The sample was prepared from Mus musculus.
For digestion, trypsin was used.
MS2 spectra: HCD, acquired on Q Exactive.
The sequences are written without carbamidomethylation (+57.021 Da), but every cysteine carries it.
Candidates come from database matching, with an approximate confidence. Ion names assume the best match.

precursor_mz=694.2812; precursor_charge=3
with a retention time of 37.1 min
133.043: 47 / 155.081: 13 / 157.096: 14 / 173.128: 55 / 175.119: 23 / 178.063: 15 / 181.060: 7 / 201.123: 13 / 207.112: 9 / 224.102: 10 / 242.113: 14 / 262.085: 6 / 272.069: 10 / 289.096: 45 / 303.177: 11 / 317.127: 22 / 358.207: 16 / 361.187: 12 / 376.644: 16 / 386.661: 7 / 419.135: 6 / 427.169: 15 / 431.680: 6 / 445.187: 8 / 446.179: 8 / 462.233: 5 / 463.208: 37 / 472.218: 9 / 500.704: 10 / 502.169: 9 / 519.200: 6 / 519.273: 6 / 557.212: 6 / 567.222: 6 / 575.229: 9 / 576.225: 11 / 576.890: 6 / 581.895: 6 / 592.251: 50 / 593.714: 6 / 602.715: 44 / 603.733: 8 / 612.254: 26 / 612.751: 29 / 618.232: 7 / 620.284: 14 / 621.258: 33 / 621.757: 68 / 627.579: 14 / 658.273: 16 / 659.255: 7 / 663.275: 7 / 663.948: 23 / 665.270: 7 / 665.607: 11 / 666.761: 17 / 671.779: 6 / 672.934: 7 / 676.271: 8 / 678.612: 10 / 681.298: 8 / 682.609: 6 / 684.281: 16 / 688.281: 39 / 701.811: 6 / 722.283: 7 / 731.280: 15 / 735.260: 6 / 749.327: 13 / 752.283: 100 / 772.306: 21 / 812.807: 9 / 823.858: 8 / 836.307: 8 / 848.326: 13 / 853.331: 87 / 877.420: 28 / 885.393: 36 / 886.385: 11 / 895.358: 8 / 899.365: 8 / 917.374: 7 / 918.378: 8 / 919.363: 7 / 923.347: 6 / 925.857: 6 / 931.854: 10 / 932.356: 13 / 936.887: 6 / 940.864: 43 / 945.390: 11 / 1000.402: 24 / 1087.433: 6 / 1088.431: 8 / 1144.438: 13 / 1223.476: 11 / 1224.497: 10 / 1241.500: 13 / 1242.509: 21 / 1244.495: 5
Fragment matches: 175.119 y1; 620.284 y5; 749.327 y6; 877.420 y7; 812.807 y13²⁺; 848.326 y14²⁺; 940.864 y16²⁺; 627.579 y16³⁺; 665.270 y17³⁺; 201.123 b2; 666.761 b12²⁺; 731.280 b13²⁺; 931.854 y16-H2O²⁺; 932.356 y16-NH3²⁺; 722.283 b13-H2O²⁺; 173.128 a2; 688.281 parent-H2O³⁺; 133.043 imm. C(cam); 665.607 y17³⁺ iso1
Possible identities:
  SLGQAYPCSSDKECEVGR and a calcium ion in place of two protons (+37.947 Da), position not fixed by the fragments | 40%
Observed mass: 2079.822 Da